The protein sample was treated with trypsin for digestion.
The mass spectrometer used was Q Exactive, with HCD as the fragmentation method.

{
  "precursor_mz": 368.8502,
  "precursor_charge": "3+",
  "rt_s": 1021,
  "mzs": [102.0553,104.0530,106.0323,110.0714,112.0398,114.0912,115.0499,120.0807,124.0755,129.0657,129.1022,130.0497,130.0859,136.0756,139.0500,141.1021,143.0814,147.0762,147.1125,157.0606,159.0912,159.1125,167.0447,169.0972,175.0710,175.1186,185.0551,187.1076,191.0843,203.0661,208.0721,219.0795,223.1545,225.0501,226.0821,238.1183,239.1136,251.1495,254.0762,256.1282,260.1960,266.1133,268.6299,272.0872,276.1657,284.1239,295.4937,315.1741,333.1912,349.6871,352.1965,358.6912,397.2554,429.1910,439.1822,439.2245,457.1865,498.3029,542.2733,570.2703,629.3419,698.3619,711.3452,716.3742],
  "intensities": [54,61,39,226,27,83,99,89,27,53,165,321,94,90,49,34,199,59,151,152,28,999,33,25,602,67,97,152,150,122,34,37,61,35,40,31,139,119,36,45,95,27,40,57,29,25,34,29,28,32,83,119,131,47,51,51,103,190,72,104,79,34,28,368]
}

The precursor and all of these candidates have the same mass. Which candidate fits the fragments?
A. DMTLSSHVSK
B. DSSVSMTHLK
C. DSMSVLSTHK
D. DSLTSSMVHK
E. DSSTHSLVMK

B, that is, DSSVSMTHLK. In terms of matched b and y ions, the counts are 1 for A, 9 for B, 2 for C, 2 for D and 2 for E.

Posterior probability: 99%
Ion assignments: {"immonium M": 104.0530, "immonium H": 110.0714, "y1-H2O": 129.1022, "y1-NH3": 130.0859, "y1": 147.1125, "a2": 175.0710, "b2-H2O": 185.0551, "b2": 203.0661, "y2": 260.1960, "b3-H2O": 272.0872, "y5 2+": 315.1741, "y6-H2O 2+": 349.6871, "int. THL": 352.1965, "y6 2+": 358.6912, "y3": 397.2554, "int. SMTH": 457.1865, "y4": 498.3029, "y5": 629.3419, "y6-H2O": 698.3619, "y6": 716.3742}